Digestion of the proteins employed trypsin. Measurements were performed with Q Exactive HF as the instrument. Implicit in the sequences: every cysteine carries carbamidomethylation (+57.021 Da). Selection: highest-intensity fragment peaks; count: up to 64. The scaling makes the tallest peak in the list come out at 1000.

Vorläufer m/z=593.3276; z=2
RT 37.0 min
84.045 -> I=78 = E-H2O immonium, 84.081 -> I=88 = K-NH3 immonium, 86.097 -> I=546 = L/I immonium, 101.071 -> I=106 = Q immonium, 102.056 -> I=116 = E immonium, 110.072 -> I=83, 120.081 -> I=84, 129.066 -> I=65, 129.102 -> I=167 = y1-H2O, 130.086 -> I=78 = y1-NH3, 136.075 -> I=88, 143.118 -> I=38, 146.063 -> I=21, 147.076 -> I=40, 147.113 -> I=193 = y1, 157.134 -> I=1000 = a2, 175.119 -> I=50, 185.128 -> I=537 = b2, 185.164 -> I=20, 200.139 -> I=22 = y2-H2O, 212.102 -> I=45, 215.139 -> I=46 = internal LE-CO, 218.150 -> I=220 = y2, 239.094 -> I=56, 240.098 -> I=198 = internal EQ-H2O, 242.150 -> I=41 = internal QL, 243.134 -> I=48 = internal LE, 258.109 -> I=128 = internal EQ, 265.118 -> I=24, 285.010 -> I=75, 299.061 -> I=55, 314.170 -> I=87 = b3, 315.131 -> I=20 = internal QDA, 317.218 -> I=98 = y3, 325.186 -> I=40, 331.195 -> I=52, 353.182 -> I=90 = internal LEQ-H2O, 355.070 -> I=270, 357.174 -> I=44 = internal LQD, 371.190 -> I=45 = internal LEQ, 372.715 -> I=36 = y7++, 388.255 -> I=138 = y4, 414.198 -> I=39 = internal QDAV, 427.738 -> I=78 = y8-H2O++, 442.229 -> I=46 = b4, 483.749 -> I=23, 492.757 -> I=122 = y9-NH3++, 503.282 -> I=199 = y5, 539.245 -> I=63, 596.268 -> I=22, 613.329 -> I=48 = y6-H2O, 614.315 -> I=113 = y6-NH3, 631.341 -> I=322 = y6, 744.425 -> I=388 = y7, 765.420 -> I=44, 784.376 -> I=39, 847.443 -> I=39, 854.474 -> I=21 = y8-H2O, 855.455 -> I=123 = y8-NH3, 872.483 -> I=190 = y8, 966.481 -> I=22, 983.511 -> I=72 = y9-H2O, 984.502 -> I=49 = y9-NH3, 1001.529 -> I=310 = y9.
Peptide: ALEQLQDAVAK
Conf.: very high, 99%
Precursor mass error: +0.5 ppm
Cleavages seen: 9 of 10